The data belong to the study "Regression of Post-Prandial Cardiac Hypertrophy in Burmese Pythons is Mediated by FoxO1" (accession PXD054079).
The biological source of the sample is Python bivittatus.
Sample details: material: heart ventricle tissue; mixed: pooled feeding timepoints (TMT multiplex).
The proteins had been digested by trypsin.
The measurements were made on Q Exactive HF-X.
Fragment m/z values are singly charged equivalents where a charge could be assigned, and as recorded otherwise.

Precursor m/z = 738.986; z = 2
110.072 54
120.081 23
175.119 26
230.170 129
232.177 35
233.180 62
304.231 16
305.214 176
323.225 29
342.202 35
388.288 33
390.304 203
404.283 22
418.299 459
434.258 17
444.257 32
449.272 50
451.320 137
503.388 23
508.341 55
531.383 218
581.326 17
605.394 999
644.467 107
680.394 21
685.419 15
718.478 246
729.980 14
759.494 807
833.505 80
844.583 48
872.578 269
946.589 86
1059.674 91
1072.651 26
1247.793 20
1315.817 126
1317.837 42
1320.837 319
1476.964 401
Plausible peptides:
#1 [TMTpro]-IILDIPGK[TMTpro] - almost certain
PTMs: a TMTpro tag on the N-terminus and a TMTpro tag on K8
Bonds covered: 7 of 7
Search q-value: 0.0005
Protein: Titin (TTN, A0A9F5I8Y1)
Residues: 10543-10550
What each peak is: 605.394 (y3); 759.494 (b4); 418.299 (b1); 1476.964 (precursor); 872.578 (b5); 718.478 (y4); 531.383 (b2); 390.304 (a1); 305.214 (cleaved tag); 451.320 (y1); 644.467 (b3); 1059.674 (y7); 946.589 (y6); 833.505 (y5); 508.341 (y2); 844.583 (a5); 342.202 (ILD internal); 503.388 (a2); 729.980 (precursor-H2O^2)